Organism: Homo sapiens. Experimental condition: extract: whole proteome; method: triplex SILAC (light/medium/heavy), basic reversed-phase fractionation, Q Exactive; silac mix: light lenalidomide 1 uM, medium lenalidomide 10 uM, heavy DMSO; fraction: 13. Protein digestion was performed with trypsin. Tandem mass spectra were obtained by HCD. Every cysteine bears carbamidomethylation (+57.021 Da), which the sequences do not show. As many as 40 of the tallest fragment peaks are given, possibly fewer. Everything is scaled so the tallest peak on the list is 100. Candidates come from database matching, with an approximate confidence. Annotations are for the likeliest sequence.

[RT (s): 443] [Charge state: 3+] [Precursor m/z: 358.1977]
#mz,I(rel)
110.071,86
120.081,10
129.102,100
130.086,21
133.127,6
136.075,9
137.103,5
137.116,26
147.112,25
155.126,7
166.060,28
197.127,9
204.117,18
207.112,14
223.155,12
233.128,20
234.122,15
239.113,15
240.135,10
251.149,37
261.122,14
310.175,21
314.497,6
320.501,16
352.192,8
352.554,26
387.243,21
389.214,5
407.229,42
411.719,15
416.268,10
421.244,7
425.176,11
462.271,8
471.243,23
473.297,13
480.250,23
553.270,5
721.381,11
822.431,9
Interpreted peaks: -
Best match: no reliable match
Precursor neutral mass: 1071.571 Da